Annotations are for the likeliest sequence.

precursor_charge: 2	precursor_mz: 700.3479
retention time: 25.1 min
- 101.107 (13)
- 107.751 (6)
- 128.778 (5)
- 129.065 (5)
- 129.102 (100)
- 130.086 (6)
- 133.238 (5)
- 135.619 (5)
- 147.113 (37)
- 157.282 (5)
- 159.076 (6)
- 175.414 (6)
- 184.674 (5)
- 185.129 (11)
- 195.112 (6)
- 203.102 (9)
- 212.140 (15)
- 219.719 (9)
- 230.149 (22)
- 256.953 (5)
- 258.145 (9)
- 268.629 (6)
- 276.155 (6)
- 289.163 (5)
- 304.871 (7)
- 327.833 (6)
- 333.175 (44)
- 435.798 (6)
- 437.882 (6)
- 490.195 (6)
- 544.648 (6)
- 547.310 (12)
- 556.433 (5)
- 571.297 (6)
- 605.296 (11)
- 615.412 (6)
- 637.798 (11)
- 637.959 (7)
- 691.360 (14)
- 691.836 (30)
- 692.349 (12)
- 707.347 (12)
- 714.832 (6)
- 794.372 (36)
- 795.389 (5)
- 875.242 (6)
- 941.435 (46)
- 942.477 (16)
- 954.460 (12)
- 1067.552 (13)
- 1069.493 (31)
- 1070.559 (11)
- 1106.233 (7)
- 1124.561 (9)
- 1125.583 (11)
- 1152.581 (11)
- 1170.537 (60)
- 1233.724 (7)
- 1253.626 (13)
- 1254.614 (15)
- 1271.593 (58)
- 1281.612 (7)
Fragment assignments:
y1	147.113
y2	276.155
y3	333.175
y5	547.310
y6	707.347
y7	794.372
y8	941.435
y9	1069.493
y10	1170.537
y11	1271.593
b2	230.149
b10	1124.561
y1-H2O	129.102
y1-NH3	130.086
y2-H2O	258.145
b2-H2O	212.140
a1	101.107
precursor-NH3++	691.836
internal-TT	203.102
Sequence: KTTQFSC[Carbamidomethyl]TLGEK (confidence 99%)
Modified residues: carbamidomethylation on C7
Calculated mass: 1398.6813 Da
Matched intensity: 62%
Organism: Homo sapiens
Measured neutral mass: 1398.681 Da
Order not shown by the fragments: T8-L9

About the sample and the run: Derived from Homo sapiens. Method used for fragmentation: HCD.